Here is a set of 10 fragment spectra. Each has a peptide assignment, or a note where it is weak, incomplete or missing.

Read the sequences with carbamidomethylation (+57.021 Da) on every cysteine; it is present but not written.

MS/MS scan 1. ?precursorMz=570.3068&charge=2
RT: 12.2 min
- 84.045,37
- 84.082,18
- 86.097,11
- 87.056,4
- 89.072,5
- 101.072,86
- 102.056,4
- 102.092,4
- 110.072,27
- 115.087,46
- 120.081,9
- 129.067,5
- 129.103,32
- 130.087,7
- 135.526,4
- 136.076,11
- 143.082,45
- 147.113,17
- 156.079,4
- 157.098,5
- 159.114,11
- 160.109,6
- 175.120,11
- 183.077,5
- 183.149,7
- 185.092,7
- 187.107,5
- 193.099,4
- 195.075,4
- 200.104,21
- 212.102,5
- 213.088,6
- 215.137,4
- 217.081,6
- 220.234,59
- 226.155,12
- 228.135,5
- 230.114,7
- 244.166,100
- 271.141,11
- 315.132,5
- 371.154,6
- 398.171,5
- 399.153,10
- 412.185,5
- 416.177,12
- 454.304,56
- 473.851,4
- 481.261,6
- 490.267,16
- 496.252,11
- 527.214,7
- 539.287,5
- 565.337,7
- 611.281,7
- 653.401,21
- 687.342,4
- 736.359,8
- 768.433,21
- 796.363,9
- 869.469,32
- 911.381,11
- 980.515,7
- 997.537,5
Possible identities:
1. AAQTDAQPLPK, 0.99
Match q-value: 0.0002
Assigned peaks: 84.045: immonium Q-NH3 | 84.082: immonium K-NH3 | 86.097: immonium L/I | 101.072: immonium Q | 115.087: a2 | 129.103: y1-H2O | 130.087: y1-NH3 | 143.082: b2 | 147.113: y1 | 200.104: AQ internal | 212.102: QT-H2O internal | 217.081: TD internal | 226.155: y2-H2O | 230.114: QT internal | 244.166: y2 | 271.141: b3 | 315.132: DAQ internal | 412.185: DAQP internal | 416.177: AQTD internal | 454.304: y4 | 490.267: y9-H2O++ | 565.337: y5-NH3 | 653.401: y6 | 768.433: y7 | 869.469: y8 | 980.515: y9-NH3 | 997.537: y9

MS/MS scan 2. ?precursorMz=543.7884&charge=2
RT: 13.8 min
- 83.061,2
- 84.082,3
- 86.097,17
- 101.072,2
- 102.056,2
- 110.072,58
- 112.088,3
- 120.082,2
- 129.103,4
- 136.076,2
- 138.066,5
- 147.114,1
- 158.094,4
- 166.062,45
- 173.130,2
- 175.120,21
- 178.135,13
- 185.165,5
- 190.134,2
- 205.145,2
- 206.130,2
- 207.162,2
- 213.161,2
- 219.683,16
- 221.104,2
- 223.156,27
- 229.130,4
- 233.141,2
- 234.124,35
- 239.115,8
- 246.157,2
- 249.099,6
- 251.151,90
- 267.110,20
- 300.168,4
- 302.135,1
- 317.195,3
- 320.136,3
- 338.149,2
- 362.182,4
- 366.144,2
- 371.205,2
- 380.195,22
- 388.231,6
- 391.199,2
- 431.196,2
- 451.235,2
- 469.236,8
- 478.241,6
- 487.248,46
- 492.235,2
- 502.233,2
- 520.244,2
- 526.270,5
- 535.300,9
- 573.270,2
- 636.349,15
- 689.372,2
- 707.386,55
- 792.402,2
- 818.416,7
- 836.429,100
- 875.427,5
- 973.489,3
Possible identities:
1. LHEATFAAAR, 0.99
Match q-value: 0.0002
Assigned peaks: 86.097: immonium L/I | 102.056: immonium E | 110.072: immonium H | 112.088: immonium R-NH3 | 120.082: immonium F | 158.094: y1-NH3 | 175.120: y1 | 223.156: a2 | 229.130: y2-NH3 | 233.141: b2-H2O | 239.115: HE-CO internal | 246.157: y2 | 249.099: HE-H2O internal | 251.151: b2 | 267.110: HE internal | 300.168: y3-NH3 | 302.135: EAT internal | 317.195: y3 | 320.136: HEA-H2O internal | 338.149: HEA internal | 362.182: b3-H2O | 371.205: y4-NH3 | 380.195: b3 | 388.231: y4 | 391.199: ATFA internal | 451.235: b4 | 478.241: y9-H2O++ | 487.248: y9++ | 535.300: y5 | 636.349: y6 | 689.372: y7-H2O | 707.386: y7 | 818.416: y8-H2O | 836.429: y8 | 973.489: y9

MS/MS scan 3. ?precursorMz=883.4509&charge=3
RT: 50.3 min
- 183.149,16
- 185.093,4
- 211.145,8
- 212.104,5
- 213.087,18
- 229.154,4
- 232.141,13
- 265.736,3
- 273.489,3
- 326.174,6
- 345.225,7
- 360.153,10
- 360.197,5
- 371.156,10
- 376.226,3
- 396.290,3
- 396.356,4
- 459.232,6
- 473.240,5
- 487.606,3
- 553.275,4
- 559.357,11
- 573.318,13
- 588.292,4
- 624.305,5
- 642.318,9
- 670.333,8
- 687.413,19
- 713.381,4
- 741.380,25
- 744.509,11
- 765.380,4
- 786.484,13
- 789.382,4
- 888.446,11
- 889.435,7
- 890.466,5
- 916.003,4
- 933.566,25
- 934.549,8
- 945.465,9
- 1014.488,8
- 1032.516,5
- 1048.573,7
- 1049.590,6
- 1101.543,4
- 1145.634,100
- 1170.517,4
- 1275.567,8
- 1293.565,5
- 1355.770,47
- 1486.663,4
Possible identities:
1. VPGTDSLAFGSCTPLPDFVQTLIGR, 0.99
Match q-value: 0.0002
Assigned peaks: 183.149: PL-CO internal | 185.093: PD-CO internal | 211.145: PL internal | 213.087: PD internal | 232.141: y2 | 326.174: LPD internal | 345.225: y3 | 360.153: PDF internal | 371.156: PGTD internal | 473.240: LPDF internal | 559.357: y5 | 573.318: y10++ | 670.333: b7 | 687.413: y6 | 713.381: a8 | 741.380: b8 | 786.484: y7 | 888.446: b9 | 933.566: y8 | 945.465: b10 | 1014.488: b11-H2O | 1032.516: b11 | 1048.573: y9 | 1145.634: y10 | 1275.567: b13-H2O | 1293.565: b13 | 1355.770: y12

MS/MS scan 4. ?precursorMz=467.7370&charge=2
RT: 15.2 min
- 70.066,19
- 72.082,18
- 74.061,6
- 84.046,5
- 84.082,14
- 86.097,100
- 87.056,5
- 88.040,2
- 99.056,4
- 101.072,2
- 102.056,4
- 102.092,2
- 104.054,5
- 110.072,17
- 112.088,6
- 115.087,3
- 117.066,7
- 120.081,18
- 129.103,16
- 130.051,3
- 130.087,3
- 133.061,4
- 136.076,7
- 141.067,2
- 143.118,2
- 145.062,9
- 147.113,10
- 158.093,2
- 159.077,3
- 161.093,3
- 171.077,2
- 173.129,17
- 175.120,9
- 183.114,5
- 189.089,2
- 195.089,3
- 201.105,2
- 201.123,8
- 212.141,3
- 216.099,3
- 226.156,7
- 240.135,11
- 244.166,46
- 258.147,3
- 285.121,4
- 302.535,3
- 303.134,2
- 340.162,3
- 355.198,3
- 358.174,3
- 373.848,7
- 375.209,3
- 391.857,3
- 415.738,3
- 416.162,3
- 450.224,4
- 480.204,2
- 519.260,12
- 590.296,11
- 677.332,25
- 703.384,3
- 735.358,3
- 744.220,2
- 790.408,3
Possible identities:
1. GSLSAGSMPK, 0.99
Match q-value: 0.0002
Assigned peaks: 70.066: immonium P | 84.082: immonium K-NH3 | 86.097: immonium L/I | 104.054: immonium M | 117.066: a2 | 129.103: y1-H2O | 130.087: y1-NH3 | 141.067: SA-H2O internal | 145.062: b2 | 147.113: y1 | 159.077: SA internal | 173.129: SL-CO internal | 183.114: SL-H2O internal | 201.123: SL internal | 216.099: SAG internal | 226.156: y2-H2O | 240.135: b3-H2O | 244.166: y2 | 258.147: b3 | 358.174: y3-NH3 | 375.209: y3 | 519.260: y5 | 590.296: y6 | 677.332: y7 | 790.408: y8

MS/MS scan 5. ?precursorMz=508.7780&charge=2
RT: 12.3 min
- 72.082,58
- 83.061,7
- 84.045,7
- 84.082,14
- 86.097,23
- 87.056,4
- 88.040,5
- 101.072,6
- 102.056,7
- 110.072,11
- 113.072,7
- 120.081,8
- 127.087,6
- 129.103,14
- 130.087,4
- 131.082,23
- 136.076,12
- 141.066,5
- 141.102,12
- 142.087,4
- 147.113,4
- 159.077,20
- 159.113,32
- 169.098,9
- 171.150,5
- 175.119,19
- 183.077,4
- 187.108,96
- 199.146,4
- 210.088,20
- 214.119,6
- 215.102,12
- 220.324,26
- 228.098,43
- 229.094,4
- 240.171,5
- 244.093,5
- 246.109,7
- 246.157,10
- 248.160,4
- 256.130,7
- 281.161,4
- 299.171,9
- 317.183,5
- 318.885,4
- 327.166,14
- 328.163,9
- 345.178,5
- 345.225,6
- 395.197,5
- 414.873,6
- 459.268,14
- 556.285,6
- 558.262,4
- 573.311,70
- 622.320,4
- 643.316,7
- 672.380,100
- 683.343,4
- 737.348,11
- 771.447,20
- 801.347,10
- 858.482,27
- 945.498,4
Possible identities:
1. ASSVVNNVAR, 0.99
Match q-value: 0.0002
Assigned peaks: 72.082: immonium V | 87.056: immonium N | 131.082: a2 | 141.066: b2-H2O | 159.077: b2 | 159.113: SV-CO internal | 169.098: SV-H2O internal | 171.150: VV-CO internal | 175.119: y1 | 187.108: SV internal | 199.146: VV internal | 214.119: VN internal | 228.098: b3-H2O | 229.094: NN internal | 246.109: b3 | 246.157: y2 | 317.183: a4 | 327.166: b4-H2O | 328.163: VNN internal | 345.178: b4 | 345.225: y3 | 459.268: y4 | 556.285: y5-NH3 | 573.311: y5 | 672.380: y6 | 771.447: y7 | 858.482: y8

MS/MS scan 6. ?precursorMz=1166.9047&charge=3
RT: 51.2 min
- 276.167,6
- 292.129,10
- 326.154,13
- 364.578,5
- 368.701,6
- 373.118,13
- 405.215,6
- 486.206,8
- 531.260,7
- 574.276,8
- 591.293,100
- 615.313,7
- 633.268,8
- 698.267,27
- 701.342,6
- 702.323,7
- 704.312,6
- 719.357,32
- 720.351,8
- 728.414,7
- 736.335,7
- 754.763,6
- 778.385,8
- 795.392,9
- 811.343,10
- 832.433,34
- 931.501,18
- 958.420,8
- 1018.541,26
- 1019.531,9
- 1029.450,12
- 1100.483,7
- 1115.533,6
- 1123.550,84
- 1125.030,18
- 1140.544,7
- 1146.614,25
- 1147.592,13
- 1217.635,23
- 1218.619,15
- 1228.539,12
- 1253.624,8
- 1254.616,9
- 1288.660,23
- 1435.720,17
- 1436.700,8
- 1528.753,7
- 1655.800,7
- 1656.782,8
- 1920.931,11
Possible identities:
1. GYALLNYMDVLPPMPCDLFAAQSVLQPSMTR, 0.99
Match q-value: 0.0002
Assigned peaks: 276.167: y2 | 292.129: b3 | 326.154: PPM internal | 373.118: PCD internal | 405.215: b4 | 486.206: PCDL internal | 574.276: y5-NH3 | 591.293: y5 | 615.313: b6-NH3 | 633.268: PCDLF internal | 698.267: PPMPCD internal | 701.342: y6-H2O | 702.323: y6-NH3 | 704.312: PCDLFA internal | 719.357: y6 | 778.385: b7-NH3 | 795.392: b7 | 832.433: y7 | 931.501: y8 | 1018.541: y9 | 1123.550: y20++ | 1140.544: b10 | 1146.614: y10 | 1217.635: y11 | 1253.624: b11 | 1254.616: b11 iso1 | 1288.660: y12 | 1435.720: y13 | 1920.931: y17

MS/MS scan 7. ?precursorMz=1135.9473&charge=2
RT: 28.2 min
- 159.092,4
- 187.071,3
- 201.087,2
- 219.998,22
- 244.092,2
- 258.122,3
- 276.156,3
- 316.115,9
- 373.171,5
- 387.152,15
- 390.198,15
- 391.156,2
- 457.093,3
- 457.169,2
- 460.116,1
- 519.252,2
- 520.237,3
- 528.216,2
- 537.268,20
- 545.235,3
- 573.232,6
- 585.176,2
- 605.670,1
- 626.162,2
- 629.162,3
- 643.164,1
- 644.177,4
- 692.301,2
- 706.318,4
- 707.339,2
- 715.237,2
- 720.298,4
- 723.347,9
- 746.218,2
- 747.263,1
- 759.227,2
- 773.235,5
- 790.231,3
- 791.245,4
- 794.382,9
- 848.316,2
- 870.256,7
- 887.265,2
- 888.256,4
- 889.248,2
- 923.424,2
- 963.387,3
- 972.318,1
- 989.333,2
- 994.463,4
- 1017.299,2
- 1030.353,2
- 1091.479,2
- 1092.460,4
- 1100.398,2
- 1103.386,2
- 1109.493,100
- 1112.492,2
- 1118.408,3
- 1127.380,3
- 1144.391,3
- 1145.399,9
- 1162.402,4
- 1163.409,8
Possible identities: not identified

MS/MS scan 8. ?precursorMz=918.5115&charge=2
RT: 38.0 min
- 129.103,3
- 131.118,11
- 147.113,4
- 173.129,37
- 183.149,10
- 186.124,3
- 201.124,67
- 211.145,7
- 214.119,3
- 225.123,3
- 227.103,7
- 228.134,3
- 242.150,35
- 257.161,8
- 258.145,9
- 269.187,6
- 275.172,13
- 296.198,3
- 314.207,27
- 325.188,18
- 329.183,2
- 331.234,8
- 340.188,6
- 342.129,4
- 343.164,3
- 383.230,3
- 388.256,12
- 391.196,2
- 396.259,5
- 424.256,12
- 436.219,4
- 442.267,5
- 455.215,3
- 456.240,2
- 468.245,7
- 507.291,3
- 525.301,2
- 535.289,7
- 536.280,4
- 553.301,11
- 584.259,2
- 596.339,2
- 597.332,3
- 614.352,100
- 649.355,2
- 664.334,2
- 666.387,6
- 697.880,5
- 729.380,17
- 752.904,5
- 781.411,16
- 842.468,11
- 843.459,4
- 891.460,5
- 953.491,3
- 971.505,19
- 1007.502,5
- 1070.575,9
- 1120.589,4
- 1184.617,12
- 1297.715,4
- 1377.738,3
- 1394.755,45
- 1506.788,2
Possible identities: unassigned

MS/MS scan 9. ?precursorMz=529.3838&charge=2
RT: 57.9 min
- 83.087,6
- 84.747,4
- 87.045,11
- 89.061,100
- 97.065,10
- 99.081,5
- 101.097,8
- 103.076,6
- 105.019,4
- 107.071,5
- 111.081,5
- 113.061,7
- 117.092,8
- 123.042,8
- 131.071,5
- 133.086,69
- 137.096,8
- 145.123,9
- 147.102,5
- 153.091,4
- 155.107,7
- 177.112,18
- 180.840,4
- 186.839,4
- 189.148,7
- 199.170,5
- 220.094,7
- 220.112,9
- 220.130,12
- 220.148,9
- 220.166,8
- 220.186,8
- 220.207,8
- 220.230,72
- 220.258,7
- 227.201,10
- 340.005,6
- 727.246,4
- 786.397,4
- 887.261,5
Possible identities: not identified

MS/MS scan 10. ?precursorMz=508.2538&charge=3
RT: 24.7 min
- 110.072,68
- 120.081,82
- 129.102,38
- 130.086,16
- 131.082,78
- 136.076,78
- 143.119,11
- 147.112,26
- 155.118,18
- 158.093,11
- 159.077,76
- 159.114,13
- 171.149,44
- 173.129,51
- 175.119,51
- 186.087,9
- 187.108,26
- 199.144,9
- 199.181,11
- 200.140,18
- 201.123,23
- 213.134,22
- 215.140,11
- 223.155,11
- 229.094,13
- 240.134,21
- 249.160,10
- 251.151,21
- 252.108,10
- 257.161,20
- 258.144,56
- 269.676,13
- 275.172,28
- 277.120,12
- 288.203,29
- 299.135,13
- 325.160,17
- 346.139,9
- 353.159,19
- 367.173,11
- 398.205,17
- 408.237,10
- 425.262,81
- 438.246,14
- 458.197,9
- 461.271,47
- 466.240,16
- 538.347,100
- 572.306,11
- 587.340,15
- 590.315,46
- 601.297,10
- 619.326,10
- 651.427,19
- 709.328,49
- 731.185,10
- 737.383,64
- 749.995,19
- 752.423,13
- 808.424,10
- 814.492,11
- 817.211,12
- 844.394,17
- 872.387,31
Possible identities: not identified

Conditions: The origin of the sample is Toxoplasma gondii RH. Conditions of this sample: strain: RH TIR1; material: tachyzoites grown in human foreskin fibroblasts; genotype: parental (RHTIR1); treatment: no auxin (IAA); time: 48 h post-infection; extract: anti-HA immunoprecipitate. Enzymatic digestion was performed using trypsin. The instrument in this experiment was Q Exactive HF; ions were fragmented by HCD.